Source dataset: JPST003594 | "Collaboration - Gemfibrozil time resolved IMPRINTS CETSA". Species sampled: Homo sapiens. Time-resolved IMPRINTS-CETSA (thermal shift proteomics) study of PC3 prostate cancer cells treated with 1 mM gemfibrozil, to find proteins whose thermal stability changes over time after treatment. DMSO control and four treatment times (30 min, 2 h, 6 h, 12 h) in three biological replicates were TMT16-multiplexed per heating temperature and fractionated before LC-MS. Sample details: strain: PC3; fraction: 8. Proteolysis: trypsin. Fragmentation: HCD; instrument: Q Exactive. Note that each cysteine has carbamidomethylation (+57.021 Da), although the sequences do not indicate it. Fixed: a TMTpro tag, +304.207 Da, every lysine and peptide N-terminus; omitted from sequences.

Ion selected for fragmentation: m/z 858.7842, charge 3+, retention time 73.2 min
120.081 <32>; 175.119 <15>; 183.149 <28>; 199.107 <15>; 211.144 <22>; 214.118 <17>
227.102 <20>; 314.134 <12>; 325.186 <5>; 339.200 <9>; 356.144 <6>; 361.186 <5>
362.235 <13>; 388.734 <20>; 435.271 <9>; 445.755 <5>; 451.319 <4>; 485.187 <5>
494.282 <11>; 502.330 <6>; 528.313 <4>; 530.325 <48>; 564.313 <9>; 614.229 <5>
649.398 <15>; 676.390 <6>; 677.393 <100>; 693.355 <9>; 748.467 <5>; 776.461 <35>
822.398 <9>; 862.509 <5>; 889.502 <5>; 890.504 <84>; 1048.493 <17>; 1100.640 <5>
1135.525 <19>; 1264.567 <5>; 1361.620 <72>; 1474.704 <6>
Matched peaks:
mz,ion
120.081,immonium F
175.119,y1
183.149,int(PL-CO)
199.107,int(PE-CO)
211.144,int(PL)
214.118,int(VN)
227.102,int(PE)
314.134,int(PES)
325.186,int(NPL)
356.144,int(PEE)
361.186,int(FVN)
362.235,b1
435.271,y3
485.187,int(PEEE)
502.330,a3
530.325,b3
564.313,y4
614.229,int(PEEEE)
649.398,a4
677.393,b4
693.355,y5
748.467,a5
776.461,b5
822.398,y6
862.509,a6
890.504,b6
1048.493,y8
1100.640,b8
1135.525,y9
1264.567,y10
1361.620,y11
1474.704,y12
Interpretation: GPAFVNPLIPESPEEEELFR - 99%
Modified residues: only the fixed ones
Calculated mass: 2573.3338 Da
Precursor mass error: -1.2 ppm
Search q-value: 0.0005
Measured neutral mass: 2573.331 Da